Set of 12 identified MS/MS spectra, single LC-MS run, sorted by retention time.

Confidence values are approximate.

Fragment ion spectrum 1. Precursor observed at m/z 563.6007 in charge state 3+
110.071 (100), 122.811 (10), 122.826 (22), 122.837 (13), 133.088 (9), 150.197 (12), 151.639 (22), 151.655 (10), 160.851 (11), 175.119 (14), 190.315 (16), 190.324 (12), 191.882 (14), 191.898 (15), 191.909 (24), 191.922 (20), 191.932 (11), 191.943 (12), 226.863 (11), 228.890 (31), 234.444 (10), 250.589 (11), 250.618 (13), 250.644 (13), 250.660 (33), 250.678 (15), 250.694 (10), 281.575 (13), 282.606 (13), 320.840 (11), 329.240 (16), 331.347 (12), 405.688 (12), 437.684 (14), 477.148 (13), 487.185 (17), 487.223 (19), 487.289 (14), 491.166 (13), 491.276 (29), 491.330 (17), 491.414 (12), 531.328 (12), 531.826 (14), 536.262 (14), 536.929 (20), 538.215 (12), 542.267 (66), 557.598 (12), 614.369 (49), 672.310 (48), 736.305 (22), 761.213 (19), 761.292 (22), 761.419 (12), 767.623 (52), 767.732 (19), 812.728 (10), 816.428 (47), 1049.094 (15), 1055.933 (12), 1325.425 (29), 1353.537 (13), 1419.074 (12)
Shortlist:
1. (+229.16)-VIGDSDHGNNM(+15.99)ER (confidence 0.90)
Backbone bonds with an ion: 5 of 12; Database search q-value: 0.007; Observed mass: 1687.780 Da
Fragment annotation:
110.071 100 imm H
122.811 10 none
122.826 22 none
122.837 13 none
133.088 9 none
150.197 12 none
151.639 22 none
151.655 10 none
160.851 11 none
175.119 14 y_1
190.315 16 none
190.324 12 none
191.882 14 none
191.898 15 none
191.909 24 none
191.922 20 none
191.932 11 none
191.943 12 none
226.863 11 none
228.890 31 none
234.444 10 none
250.589 11 none
250.618 13 none
250.644 13 none
250.660 33 none
250.678 15 none
250.694 10 none
281.575 13 none
282.606 13 none
320.840 11 none
329.240 16 b_1
331.347 12 none
405.688 12 none
437.684 14 none
477.148 13 none
487.185 17 none
487.223 19 none
487.289 14 none
491.166 13 none
491.276 29 none
491.330 17 none
491.414 12 none
531.328 12 none
531.826 14 none
536.262 14 none
536.929 20 none
538.215 12 y_9++
542.267 66 parent-CH4SO+++
557.598 12 parent-H2O+++
614.369 49 b_4
672.310 48 y_6-CH4SO
736.305 22 y_6
761.213 19 none
761.292 22 none
761.419 12 none
767.623 52 none
767.732 19 none
812.728 10 none
816.428 47 b_6
1049.094 15 none
1055.933 12 none
1325.425 29 none
1353.537 13 none
1419.074 12 none

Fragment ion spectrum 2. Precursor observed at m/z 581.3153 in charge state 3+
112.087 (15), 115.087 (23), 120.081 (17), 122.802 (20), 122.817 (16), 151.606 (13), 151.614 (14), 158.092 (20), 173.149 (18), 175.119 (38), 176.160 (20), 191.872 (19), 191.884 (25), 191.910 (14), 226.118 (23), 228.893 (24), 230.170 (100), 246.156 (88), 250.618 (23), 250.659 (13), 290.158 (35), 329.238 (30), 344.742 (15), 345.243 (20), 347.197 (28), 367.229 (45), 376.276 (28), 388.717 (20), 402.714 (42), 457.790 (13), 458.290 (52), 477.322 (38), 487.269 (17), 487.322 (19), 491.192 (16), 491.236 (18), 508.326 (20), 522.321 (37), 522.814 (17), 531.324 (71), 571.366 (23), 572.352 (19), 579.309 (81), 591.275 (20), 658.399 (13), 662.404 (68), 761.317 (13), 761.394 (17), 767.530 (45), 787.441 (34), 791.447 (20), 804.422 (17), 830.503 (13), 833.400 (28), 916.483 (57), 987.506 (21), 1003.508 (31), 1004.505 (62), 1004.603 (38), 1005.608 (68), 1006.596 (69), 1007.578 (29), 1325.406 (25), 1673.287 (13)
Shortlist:
1. (+229.16)-HPDPQFEGQTK(+229.16) (confidence 0.99)
Backbone bonds with an ion: 7 of 10; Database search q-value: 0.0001; Observed mass: 1740.924 Da
Fragment annotation:
112.087 15 none
115.087 23 none
120.081 17 imm F
122.802 20 none
122.817 16 none
151.606 13 none
151.614 14 none
158.092 20 none
173.149 18 none
175.119 38 none
176.160 20 none
191.872 19 none
191.884 25 none
191.910 14 none
226.118 23 none
228.893 24 none
230.170 100 whole tag
246.156 88 none
250.618 23 none
250.659 13 none
290.158 35 b_3++
329.238 30 none
344.742 15 none
345.243 20 none
347.197 28 none
367.229 45 b_1
376.276 28 y_1
388.717 20 none
402.714 42 b_5++
457.790 13 none
458.290 52 none
477.322 38 y_2
487.269 17 none
487.322 19 none
491.192 16 none
491.236 18 none
508.326 20 none
522.321 37 none
522.814 17 none
531.324 71 none
571.366 23 none
572.352 19 none
579.309 81 b_3
591.275 20 none
658.399 13 none
662.404 68 y_4
761.317 13 none
761.394 17 none
767.530 45 none
787.441 34 none
791.447 20 y_5
804.422 17 b_5
830.503 13 none
833.400 28 none
916.483 57 none
987.506 21 none
1003.508 31 none
1004.505 62 none
1004.603 38 none
1005.608 68 none
1006.596 69 none
1007.578 29 none
1325.406 25 none
1673.287 13 none

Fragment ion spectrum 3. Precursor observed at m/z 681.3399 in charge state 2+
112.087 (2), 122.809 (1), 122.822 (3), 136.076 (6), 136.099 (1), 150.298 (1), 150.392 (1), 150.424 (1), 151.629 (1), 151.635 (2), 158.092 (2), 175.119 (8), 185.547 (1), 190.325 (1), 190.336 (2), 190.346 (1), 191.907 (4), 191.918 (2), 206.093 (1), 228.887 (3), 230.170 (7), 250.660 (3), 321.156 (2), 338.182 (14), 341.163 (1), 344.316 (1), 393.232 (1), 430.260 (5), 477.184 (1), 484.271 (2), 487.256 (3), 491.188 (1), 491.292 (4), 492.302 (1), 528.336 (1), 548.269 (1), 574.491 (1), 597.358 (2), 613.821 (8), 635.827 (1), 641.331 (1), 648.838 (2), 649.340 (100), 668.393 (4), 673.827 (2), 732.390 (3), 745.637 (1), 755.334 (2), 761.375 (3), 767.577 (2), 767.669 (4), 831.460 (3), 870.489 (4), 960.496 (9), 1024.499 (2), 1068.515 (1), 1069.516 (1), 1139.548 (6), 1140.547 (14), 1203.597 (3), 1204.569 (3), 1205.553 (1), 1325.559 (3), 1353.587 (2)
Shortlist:
1. (+229.16)-GM(+15.99)NLAYEYR (confidence 0.90)
Backbone bonds with an ion: 4 of 8; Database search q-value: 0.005; Observed mass: 1360.665 Da
Fragment annotation:
112.087 2 imm R-NH3
122.809 1 none
122.822 3 none
136.076 6 imm Y
136.099 1 none
150.298 1 none
150.392 1 none
150.424 1 none
151.629 1 none
151.635 2 none
158.092 2 y_1-NH3
175.119 8 y_1
185.547 1 none
190.325 1 none
190.336 2 none
190.346 1 none
191.907 4 none
191.918 2 none
206.093 1 none
228.887 3 none
230.170 7 whole tag
250.660 3 none
321.156 2 y_2-NH3
338.182 14 y_2
341.163 1 none
344.316 1 none
393.232 1 none
430.260 5 none
477.184 1 none
484.271 2 b_3-CH4SO
487.256 3 none
491.188 1 none
491.292 4 none
492.302 1 none
528.336 1 none
548.269 1 b_3
574.491 1 none
597.358 2 b_4-CH4SO
613.821 8 none
635.827 1 none
641.331 1 none
648.838 2 none
649.340 100 parent-CH4SO++
668.393 4 b_5-CH4SO
673.827 2 none
732.390 3 b_5
745.637 1 none
755.334 2 none
761.375 3 none
767.577 2 none
767.669 4 none
831.460 3 b_6-CH4SO
870.489 4 none
960.496 9 b_7-CH4SO
1024.499 2 b_7
1068.515 1 none
1069.516 1 none
1139.548 6 none
1140.547 14 none
1203.597 3 none
1204.569 3 none
1205.553 1 none
1325.559 3 none
1353.587 2 none

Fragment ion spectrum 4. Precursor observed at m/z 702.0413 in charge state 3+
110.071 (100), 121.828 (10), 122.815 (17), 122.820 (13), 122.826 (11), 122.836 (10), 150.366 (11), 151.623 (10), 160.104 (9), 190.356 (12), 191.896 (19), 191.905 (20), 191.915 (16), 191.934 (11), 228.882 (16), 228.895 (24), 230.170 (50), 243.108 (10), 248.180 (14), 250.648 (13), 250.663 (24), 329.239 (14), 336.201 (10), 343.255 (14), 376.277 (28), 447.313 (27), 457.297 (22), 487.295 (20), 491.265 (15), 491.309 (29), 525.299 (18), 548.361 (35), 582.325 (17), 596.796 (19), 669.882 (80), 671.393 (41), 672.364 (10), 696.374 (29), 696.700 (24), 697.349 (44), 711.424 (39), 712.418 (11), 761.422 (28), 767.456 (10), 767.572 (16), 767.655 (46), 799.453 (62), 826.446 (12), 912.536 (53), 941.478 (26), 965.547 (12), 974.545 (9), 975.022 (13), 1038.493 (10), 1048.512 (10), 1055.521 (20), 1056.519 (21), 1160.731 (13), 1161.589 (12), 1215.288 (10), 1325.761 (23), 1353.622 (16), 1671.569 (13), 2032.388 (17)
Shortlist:
1. (+229.16)-VQVDQLHNDDYTAK(+229.16) (confidence 0.99)
Backbone bonds with an ion: 12 of 13; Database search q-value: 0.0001; Observed mass: 2103.102 Da
Fragment annotation:
110.071 100 imm H
121.828 10 none
122.815 17 none
122.820 13 none
122.826 11 none
122.836 10 none
150.366 11 none
151.623 10 none
160.104 9 none
190.356 12 none
191.896 19 none
191.905 20 none
191.915 16 none
191.934 11 none
228.882 16 none
228.895 24 none
230.170 50 whole tag
243.108 10 none
248.180 14 none
250.648 13 none
250.663 24 none
329.239 14 b_1
336.201 10 none
343.255 14 none
376.277 28 y_1
447.313 27 y_2
457.297 22 b_2
487.295 20 none
491.265 15 none
491.309 29 none
525.299 18 b_7++
548.361 35 y_3
582.325 17 b_8++
596.796 19 y_8++
669.882 80 none
671.393 41 b_4
672.364 10 none
696.374 29 none
696.700 24 none
697.349 44 b_10++
711.424 39 y_4
712.418 11 none
761.422 28 none
767.456 10 none
767.572 16 none
767.655 46 none
799.453 62 b_5
826.446 12 y_5
912.536 53 b_6
941.478 26 y_6
965.547 12 none
974.545 9 none
975.022 13 none
1038.493 10 y_7-NH3
1048.512 10 none
1055.521 20 y_7
1056.519 21 y_7 isotope
1160.731 13 none
1161.589 12 none
1215.288 10 none
1325.761 23 none
1353.622 16 none
1671.569 13 none
2032.388 17 none

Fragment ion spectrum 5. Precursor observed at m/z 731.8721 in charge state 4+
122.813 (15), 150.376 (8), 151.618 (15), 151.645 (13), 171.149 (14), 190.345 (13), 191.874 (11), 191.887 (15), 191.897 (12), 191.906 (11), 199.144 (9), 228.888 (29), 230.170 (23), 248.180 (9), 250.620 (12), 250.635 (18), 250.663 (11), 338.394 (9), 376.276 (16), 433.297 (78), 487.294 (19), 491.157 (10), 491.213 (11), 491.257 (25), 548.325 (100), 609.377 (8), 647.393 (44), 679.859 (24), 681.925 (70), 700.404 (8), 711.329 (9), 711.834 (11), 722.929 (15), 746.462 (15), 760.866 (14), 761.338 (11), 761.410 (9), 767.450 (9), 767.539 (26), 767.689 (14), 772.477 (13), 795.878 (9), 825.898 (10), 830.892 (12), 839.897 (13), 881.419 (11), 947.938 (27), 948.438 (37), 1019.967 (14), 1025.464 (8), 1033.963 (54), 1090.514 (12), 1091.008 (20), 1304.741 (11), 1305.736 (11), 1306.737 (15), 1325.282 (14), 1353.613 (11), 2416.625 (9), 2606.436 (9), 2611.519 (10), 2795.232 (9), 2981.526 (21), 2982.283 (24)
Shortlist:
1. (+229.16)-YDSTHGTFPGEVSATDNGIVVDGK(+229.16) (confidence 0.90)
Backbone bonds with an ion: 9 of 23; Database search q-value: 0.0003; Observed mass: 2923.459 Da
Fragment annotation:
122.813 15 none
150.376 8 none
151.618 15 none
151.645 13 none
171.149 14 none
190.345 13 none
191.874 11 none
191.887 15 none
191.897 12 none
191.906 11 none
199.144 9 none
228.888 29 none
230.170 23 whole tag
248.180 9 none
250.620 12 none
250.635 18 none
250.663 11 none
338.394 9 none
376.276 16 y_1
433.297 78 y_2
487.294 19 none
491.157 10 none
491.213 11 none
491.257 25 none
548.325 100 y_3
609.377 8 none
647.393 44 y_4
679.859 24 none
681.925 70 none
700.404 8 none
711.329 9 b_11++
711.834 11 b_11++ isotope
722.929 15 none
746.462 15 y_5
760.866 14 b_12++
761.338 11 none
761.410 9 none
767.450 9 none
767.539 26 none
767.689 14 none
772.477 13 none
795.878 9 none
825.898 10 none
830.892 12 b_14-H2O++
839.897 13 b_14++
881.419 11 b_15-H2O++
947.938 27 b_16++
948.438 37 b_16++ isotope
1019.967 14 none
1025.464 8 none
1033.963 54 none
1090.514 12 none
1091.008 20 none
1304.741 11 none
1305.736 11 none
1306.737 15 none
1325.282 14 none
1353.613 11 none
2416.625 9 none
2606.436 9 none
2611.519 10 none
2795.232 9 none
2981.526 21 none
2982.283 24 none

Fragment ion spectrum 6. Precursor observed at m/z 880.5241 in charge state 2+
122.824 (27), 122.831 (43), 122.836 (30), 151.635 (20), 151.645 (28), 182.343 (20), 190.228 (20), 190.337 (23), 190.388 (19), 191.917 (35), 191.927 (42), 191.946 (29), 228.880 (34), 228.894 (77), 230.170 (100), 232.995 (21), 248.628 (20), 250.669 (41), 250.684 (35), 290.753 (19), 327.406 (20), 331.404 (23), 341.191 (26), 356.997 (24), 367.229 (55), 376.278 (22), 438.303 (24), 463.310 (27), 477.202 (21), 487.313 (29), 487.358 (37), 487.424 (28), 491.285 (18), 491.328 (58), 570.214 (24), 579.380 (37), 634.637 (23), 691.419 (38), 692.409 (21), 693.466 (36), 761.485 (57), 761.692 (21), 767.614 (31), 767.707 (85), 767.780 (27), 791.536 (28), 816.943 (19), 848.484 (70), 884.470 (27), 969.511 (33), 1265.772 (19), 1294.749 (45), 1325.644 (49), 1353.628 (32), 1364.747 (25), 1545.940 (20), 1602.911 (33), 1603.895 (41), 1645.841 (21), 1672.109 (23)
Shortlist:
1. (+229.16)-HVLIVYDDLSK(+229.16) (confidence 0.99)
Backbone bonds with an ion: 7 of 10; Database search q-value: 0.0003; Observed mass: 1759.034 Da
Fragment annotation:
122.824 27 none
122.831 43 none
122.836 30 none
151.635 20 none
151.645 28 none
182.343 20 none
190.228 20 none
190.337 23 none
190.388 19 none
191.917 35 none
191.927 42 none
191.946 29 none
228.880 34 none
228.894 77 none
230.170 100 whole tag
232.995 21 none
248.628 20 none
250.669 41 none
250.684 35 none
290.753 19 none
327.406 20 none
331.404 23 none
341.191 26 none
356.997 24 none
367.229 55 b_1
376.278 22 y_1
438.303 24 a_2
463.310 27 y_2
477.202 21 none
487.313 29 none
487.358 37 none
487.424 28 none
491.285 18 none
491.328 58 none
570.214 24 none
579.380 37 b_3
634.637 23 none
691.419 38 y_4
692.409 21 none
693.466 36 none
761.485 57 none
761.692 21 none
767.614 31 none
767.707 85 none
767.780 27 none
791.536 28 b_5
816.943 19 none
848.484 70 none
884.470 27 none
969.511 33 y_6
1265.772 19 none
1294.749 45 y_9
1325.644 49 none
1353.628 32 none
1364.747 25 none
1545.940 20 none
1602.911 33 none
1603.895 41 none
1645.841 21 none
1672.109 23 none

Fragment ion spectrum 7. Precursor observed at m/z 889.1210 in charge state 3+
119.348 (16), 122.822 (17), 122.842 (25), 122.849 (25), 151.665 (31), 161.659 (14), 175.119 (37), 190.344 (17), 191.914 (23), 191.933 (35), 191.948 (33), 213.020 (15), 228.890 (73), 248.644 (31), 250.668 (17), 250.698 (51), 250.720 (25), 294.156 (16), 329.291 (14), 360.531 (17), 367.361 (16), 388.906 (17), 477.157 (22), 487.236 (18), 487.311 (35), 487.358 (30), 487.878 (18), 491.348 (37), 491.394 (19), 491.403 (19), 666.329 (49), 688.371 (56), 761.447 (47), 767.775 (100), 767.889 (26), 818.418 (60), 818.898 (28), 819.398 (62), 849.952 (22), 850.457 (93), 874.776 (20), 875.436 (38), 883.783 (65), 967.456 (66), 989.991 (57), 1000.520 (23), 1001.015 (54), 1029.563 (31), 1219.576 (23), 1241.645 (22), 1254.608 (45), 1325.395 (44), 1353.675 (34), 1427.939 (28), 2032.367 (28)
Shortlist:
1. (+229.16)-TGYDATEPGRFPDLIDNQSALR (confidence 0.90)
Backbone bonds with an ion: 7 of 21; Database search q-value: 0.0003; Observed mass: 2664.341 Da
Fragment annotation:
119.348 16 none
122.822 17 none
122.842 25 none
122.849 25 none
151.665 31 none
161.659 14 none
175.119 37 y_1
190.344 17 none
191.914 23 none
191.933 35 none
191.948 33 none
213.020 15 none
228.890 73 none
248.644 31 none
250.668 17 none
250.698 51 none
250.720 25 none
294.156 16 none
329.291 14 none
360.531 17 none
367.361 16 none
388.906 17 none
477.157 22 none
487.236 18 none
487.311 35 none
487.358 30 none
487.878 18 none
491.348 37 none
491.394 19 none
491.403 19 none
666.329 49 b_4
688.371 56 y_6
761.447 47 none
767.775 100 none
767.889 26 none
818.418 60 none
818.898 28 b_13++
819.398 62 none
849.952 22 y_15++
850.457 93 none
874.776 20 none
875.436 38 b_14++
883.783 65 none
967.456 66 b_7
989.991 57 none
1000.520 23 y_18++
1001.015 54 none
1029.563 31 y_9
1219.576 23 none
1241.645 22 y_11
1254.608 45 none
1325.395 44 none
1353.675 34 none
1427.939 28 none
2032.367 28 none

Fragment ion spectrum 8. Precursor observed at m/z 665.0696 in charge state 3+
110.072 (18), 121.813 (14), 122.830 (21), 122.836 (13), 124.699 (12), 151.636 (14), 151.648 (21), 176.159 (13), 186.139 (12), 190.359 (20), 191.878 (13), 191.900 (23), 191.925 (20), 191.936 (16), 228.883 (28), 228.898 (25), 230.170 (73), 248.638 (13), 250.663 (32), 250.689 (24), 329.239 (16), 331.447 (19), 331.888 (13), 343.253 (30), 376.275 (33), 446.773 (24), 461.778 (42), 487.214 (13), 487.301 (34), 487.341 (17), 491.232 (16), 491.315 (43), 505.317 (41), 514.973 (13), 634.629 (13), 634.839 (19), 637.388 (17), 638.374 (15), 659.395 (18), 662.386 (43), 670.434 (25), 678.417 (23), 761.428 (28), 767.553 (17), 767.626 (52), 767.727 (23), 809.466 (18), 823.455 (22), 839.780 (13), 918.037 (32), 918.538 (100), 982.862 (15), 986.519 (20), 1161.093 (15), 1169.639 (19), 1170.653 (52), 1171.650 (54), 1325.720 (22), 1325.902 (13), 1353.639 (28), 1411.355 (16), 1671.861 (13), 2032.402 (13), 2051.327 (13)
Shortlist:
1. (+229.16)-VLIDNK(+229.16)VDFDK(+229.16) (confidence 0.90)
Backbone bonds with an ion: 4 of 10; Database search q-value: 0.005; Observed mass: 1992.187 Da
Fragment annotation:
110.072 18 none
121.813 14 none
122.830 21 none
122.836 13 none
124.699 12 none
151.636 14 none
151.648 21 none
176.159 13 none
186.139 12 none
190.359 20 none
191.878 13 none
191.900 23 none
191.925 20 none
191.936 16 none
228.883 28 none
228.898 25 none
230.170 73 whole tag
248.638 13 none
250.663 32 none
250.689 24 none
329.239 16 b_1
331.447 19 none
331.888 13 none
343.253 30 none
376.275 33 y_1
446.773 24 none
461.778 42 none
487.214 13 none
487.301 34 none
487.341 17 none
491.232 16 none
491.315 43 none
505.317 41 none
514.973 13 none
634.629 13 none
634.839 19 none
637.388 17 none
638.374 15 y_3
659.395 18 parent-NH3+++
662.386 43 y_7++
670.434 25 b_4
678.417 23 b_8++
761.428 28 none
767.553 17 none
767.626 52 none
767.727 23 none
809.466 18 b_10++
823.455 22 none
839.780 13 none
918.037 32 none
918.538 100 none
982.862 15 none
986.519 20 none
1161.093 15 none
1169.639 19 none
1170.653 52 none
1171.650 54 none
1325.720 22 none
1325.902 13 none
1353.639 28 none
1411.355 16 none
1671.861 13 none
2032.402 13 none
2051.327 13 none

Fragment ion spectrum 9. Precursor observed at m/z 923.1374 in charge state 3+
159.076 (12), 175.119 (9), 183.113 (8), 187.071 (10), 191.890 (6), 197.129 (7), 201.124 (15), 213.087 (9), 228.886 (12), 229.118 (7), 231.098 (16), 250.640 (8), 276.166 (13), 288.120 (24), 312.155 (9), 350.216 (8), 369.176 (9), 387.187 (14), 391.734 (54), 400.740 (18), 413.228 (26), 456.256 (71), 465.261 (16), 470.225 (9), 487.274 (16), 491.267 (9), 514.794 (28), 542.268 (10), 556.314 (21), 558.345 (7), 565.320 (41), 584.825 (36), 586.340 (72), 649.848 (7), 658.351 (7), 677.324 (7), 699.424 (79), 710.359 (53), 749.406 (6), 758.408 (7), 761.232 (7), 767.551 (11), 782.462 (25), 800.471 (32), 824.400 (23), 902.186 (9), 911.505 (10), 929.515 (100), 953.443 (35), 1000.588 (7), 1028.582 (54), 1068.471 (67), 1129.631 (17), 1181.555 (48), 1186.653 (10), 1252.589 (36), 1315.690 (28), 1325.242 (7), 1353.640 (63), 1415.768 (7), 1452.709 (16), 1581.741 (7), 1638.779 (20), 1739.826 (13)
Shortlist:
1. (+229.16)-GEAVITEVTGEVTAIDENPAEHTR (confidence 0.99)
Backbone bonds with an ion: 20 of 23; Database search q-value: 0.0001; Observed mass: 2766.390 Da
Fragment annotation:
159.076 12 int(TG)
175.119 9 y_1
183.113 8 int(VT-H2O)
187.071 10 int(GE)
191.890 6 none
197.129 7 none
201.124 15 int(VT)
213.087 9 int(TE-H2O)
228.886 12 none
229.118 7 int(EV)
231.098 16 int(TE)
250.640 8 none
276.166 13 y_2
288.120 24 int(TGE)
312.155 9 none
350.216 8 none
369.176 9 none
387.187 14 int(EVTG)
391.734 54 none
400.740 18 none
413.228 26 y_3
456.256 71 none
465.261 16 none
470.225 9 none
487.274 16 b_3
491.267 9 none
514.794 28 none
542.268 10 y_4
556.314 21 none
558.345 7 a_4
565.320 41 none
584.825 36 none
586.340 72 b_4
649.848 7 none
658.351 7 none
677.324 7 y_12++
699.424 79 b_5
710.359 53 y_6
749.406 6 none
758.408 7 none
761.232 7 none
767.551 11 none
782.462 25 b_6-H2O
800.471 32 b_6
824.400 23 y_7
902.186 9 none
911.505 10 b_7-H2O
929.515 100 b_7
953.443 35 y_8
1000.588 7 a_8
1028.582 54 b_8
1068.471 67 y_9
1129.631 17 b_9
1181.555 48 y_10
1186.653 10 b_10
1252.589 36 y_11
1315.690 28 b_11
1325.242 7 none
1353.640 63 y_12
1415.768 7 none
1452.709 16 y_13
1581.741 7 y_14
1638.779 20 y_15
1739.826 13 y_16

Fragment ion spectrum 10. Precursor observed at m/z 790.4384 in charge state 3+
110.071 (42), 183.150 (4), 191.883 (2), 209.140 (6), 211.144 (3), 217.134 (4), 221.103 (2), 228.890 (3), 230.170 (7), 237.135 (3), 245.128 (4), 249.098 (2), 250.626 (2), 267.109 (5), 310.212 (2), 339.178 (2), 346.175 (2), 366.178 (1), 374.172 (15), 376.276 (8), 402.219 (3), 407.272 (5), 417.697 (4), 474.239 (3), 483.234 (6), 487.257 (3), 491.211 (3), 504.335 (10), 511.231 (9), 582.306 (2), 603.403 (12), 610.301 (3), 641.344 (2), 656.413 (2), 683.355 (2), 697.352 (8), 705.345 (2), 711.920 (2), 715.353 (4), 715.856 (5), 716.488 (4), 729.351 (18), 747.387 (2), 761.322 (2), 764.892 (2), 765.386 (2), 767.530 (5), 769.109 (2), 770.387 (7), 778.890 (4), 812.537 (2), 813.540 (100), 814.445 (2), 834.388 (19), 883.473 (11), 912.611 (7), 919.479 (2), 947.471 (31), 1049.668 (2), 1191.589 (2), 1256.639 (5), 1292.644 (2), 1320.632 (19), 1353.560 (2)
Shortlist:
1. (+229.16)-GDM(+15.99)GVEIPFEHVPIVQK(+229.16) (confidence 0.99)
Backbone bonds with an ion: 12 of 16; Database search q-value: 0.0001; Observed mass: 2368.293 Da
Fragment annotation:
110.071 42 imm H
183.150 4 int(IP-CO)
191.883 2 none
209.140 6 int(HV-CO)
211.144 3 int(IP)
217.134 4 int(PF-CO)
221.103 2 none
228.890 3 none
230.170 7 whole tag
237.135 3 int(HV)
245.128 4 int(PF)
249.098 2 int(EH-H2O)
250.626 2 none
267.109 5 int(EH)
310.212 2 int(VPI)
339.178 2 none
346.175 2 none
366.178 1 int(EHV)
374.172 15 int(PFE)
376.276 8 y_1
402.219 3 b_2
407.272 5 y_5++
417.697 4 none
474.239 3 none
483.234 6 none
487.257 3 int(EIPF)
491.211 3 none
504.335 10 y_2
511.231 9 int(PFEH)
582.306 2 none
603.403 12 y_3
610.301 3 int(PFEHV)
641.344 2 b_5-CH4SO
656.413 2 none
683.355 2 none
697.352 8 none
705.345 2 b_5
711.920 2 y_10++
715.353 4 none
715.856 5 none
716.488 4 y_4
729.351 18 b_11++
747.387 2 none
761.322 2 none
764.892 2 none
765.386 2 none
767.530 5 none
769.109 2 parent-CH4SO+++
770.387 7 b_6-CH4SO
778.890 4 b_12++
812.537 2 none
813.540 100 y_5
814.445 2 none
834.388 19 b_6
883.473 11 b_7-CH4SO
912.611 7 y_6
919.479 2 a_7
947.471 31 b_7
1049.668 2 y_7
1191.589 2 b_9
1256.639 5 b_10-CH4SO
1292.644 2 a_10
1320.632 19 b_10
1353.560 2 none

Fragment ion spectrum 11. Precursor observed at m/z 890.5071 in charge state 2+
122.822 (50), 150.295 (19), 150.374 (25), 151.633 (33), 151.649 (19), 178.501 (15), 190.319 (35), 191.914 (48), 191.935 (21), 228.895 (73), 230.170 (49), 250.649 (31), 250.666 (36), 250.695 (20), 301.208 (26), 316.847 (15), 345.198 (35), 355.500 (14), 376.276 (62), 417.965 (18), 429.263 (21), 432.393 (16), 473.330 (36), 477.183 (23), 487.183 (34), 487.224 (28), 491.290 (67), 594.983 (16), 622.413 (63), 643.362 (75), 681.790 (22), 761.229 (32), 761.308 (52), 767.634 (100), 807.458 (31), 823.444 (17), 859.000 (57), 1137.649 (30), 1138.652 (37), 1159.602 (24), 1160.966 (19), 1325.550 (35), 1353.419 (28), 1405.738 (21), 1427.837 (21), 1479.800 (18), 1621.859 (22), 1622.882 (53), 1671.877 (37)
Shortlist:
1. (+229.16)-AAGVDFGPVDFVK(+229.16) (confidence 0.90)
Backbone bonds with an ion: 5 of 12; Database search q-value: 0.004; Observed mass: 1779.000 Da
Fragment annotation:
122.822 50 none
150.295 19 none
150.374 25 none
151.633 33 none
151.649 19 none
178.501 15 none
190.319 35 none
191.914 48 none
191.935 21 none
228.895 73 none
230.170 49 whole tag
250.649 31 none
250.666 36 none
250.695 20 none
301.208 26 b_1
316.847 15 none
345.198 35 none
355.500 14 none
376.276 62 y_1
417.965 18 none
429.263 21 b_3
432.393 16 none
473.330 36 none
477.183 23 none
487.183 34 none
487.224 28 none
491.290 67 none
594.983 16 none
622.413 63 y_3
643.362 75 b_5
681.790 22 none
761.229 32 none
761.308 52 none
767.634 100 none
807.458 31 none
823.444 17 none
859.000 57 none
1137.649 30 y_8
1138.652 37 y_8 isotope
1159.602 24 none
1160.966 19 none
1325.550 35 none
1353.419 28 none
1405.738 21 none
1427.837 21 none
1479.800 18 y_12
1621.859 22 none
1622.882 53 none
1671.877 37 none

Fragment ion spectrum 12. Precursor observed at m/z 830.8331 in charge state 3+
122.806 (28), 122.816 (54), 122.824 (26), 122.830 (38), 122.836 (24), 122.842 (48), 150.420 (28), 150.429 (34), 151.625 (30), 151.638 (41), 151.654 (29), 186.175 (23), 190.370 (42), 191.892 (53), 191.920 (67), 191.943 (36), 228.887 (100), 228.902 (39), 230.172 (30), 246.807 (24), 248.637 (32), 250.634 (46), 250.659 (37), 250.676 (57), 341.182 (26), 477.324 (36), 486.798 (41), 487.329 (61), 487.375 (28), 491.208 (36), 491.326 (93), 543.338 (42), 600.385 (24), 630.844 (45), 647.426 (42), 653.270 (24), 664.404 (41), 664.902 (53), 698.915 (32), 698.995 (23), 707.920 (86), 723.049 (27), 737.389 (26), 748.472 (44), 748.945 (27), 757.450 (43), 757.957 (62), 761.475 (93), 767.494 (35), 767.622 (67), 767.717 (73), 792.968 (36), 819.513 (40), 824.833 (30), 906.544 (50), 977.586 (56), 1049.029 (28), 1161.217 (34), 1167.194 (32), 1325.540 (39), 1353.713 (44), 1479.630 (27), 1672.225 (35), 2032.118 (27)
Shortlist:
1. (+229.16)-ANK(+229.16)AELIESVASATGLTK(+229.16) (confidence 0.99)
Backbone bonds with an ion: 10 of 17; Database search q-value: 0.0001; Observed mass: 2489.477 Da
Fragment annotation:
122.806 28 none
122.816 54 none
122.824 26 none
122.830 38 none
122.836 24 none
122.842 48 none
150.420 28 none
150.429 34 none
151.625 30 none
151.638 41 none
151.654 29 none
186.175 23 none
190.370 42 none
191.892 53 none
191.920 67 none
191.943 36 none
228.887 100 none
228.902 39 none
230.172 30 whole tag
246.807 24 none
248.637 32 none
250.634 46 none
250.659 37 none
250.676 57 none
341.182 26 none
477.324 36 y_2
486.798 41 b_5++
487.329 61 none
487.375 28 none
491.208 36 none
491.326 93 none
543.338 42 b_6++
600.385 24 none
630.844 45 none
647.426 42 y_4
653.270 24 none
664.404 41 b_8++
664.902 53 b_8++ isotope
698.915 32 b_9-H2O++
698.995 23 none
707.920 86 b_9++
723.049 27 none
737.389 26 none
748.472 44 y_5
748.945 27 b_10-NH3++
757.450 43 b_10++
757.957 62 b_10++ isotope
761.475 93 none
767.494 35 none
767.622 67 none
767.717 73 none
792.968 36 b_11++
819.513 40 y_6
824.833 30 parent-H2O+++
906.544 50 y_7
977.586 56 y_8
1049.029 28 none
1161.217 34 none
1167.194 32 none
1325.540 39 none
1353.713 44 none
1479.630 27 none
1672.225 35 none
2032.118 27 none

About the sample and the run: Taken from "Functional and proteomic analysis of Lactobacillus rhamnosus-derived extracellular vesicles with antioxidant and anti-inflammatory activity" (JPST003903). The biological source of the sample is Lacticaseibacillus rhamnosus. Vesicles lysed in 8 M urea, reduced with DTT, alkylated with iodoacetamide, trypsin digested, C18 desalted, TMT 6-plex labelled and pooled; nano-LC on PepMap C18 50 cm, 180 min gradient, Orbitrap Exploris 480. Experimental condition: strain: BS-Pro-8 (KCTC 15876BP); material: bacterial vesicles (extracellular vesicles and cell-derived vesicles, pooled); method: TMT 6-plex, nano-LC C18, Orbitrap Exploris 480; tmt channels: extracellular vesicles and cell-derived vesicles. The digesting enzyme was trypsin. Fragmentation mode: HCD.